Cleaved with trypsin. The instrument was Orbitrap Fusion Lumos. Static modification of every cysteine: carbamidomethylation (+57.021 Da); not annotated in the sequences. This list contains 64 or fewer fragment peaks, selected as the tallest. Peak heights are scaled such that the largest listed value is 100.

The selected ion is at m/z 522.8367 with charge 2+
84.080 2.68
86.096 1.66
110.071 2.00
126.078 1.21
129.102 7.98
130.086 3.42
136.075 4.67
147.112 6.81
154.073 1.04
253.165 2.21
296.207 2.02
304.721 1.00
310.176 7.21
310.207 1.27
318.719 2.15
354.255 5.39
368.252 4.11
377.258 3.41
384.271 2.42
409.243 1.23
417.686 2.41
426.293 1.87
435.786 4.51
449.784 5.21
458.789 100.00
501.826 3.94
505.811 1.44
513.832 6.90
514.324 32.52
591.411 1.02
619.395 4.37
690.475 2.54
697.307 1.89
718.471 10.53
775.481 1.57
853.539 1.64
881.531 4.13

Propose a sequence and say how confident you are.
LRRPIVYK (prob. 98%)

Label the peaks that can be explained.
147.112 → y1
310.176 → y2
409.243 → y3
775.481 → y6
426.293 → b3
318.719 → b5 2+
368.252 → b6 2+
449.784 → b7 2+
129.102 → y1-H2O
130.086 → y1-NH3
253.165 → b2-NH3
310.207 → b5-NH3 2+
718.471 → b6-NH3
881.531 → b7-NH3
513.832 → prec-H2O 2+
514.324 → prec-NH3 2+
84.080 → imm. K-NH3
86.096 → imm. L/I
136.075 → imm. Y

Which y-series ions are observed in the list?
y1, y2, y3 and y6.

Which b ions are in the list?
b3, b5, b6 and b7.

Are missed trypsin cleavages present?
1 found, after R2.

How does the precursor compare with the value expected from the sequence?
The error is -1.5 ppm relative to the theoretical m/z of 522.8375.